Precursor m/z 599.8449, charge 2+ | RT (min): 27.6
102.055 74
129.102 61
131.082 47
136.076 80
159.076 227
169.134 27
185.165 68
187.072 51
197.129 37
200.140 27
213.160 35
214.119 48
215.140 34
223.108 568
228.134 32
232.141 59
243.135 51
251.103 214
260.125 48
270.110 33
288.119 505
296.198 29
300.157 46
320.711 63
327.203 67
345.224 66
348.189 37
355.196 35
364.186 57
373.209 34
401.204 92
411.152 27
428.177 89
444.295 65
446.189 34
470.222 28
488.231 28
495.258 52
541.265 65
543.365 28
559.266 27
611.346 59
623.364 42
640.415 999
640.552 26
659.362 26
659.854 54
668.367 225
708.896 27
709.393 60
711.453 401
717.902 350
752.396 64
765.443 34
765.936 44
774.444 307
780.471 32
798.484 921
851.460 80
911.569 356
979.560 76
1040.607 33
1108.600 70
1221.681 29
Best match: TGELSAPVVLGR
How sure: near certain, 99%
Modified residues: none
Chemical formula: C52H91N15O17
Monoisotopic mass: 1197.6717 Da
Share of listed intensity explained: 61%
Bonds covered: 9 of 11
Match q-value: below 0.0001
Taxon: Cellulophaga lytica
Neutral mass: 1197.675 Da
Peak assignments: 102.055: imm E; 131.082: a(2); 159.076: b(2); 169.134: internal-PV-CO; 185.165: internal-VL-CO; 187.072: internal-GE; 197.129: internal-PV; 213.160: internal-VL; 215.140: internal-EL-CO; 232.141: y(2); 243.135: internal-EL; 260.125: a(3); 270.110: b(3)-H2O; 288.119: b(3); 296.198: internal-PVV; 300.157: internal-GEL; 320.711: y(6)^2; 345.224: y(3); 355.196: internal-SAPV; 373.209: a(4); 401.204: b(4); 444.295: y(4); 470.222: b(5)-H2O; 488.231: b(5); 541.265: b(6)-H2O; 543.365: y(5); 559.266: b(6); 640.415: y(6); 711.453: y(7); 780.471: y(8)-H2O; 798.484: y(8); 911.569: y(9); 1040.607: y(10)
Probably co-isolated: SYIVNLEKVEKFNSK (3+), giving 251.103: b(2); 348.189: y(3); 364.186: b(3); 495.258: y(4); 752.396: y(6); 851.460: y(7); 979.560: y(8); 1108.600: y(9); 1221.681: y(10)

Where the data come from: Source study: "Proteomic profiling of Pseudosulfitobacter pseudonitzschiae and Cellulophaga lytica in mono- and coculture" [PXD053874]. The study's record names Cellulophaga lytica and Pseudosulfitobacter pseudonitzschiae. For digestion, trypsin was used. Acquisition details: instrument Orbitrap Exploris 480, fragmentation HCD.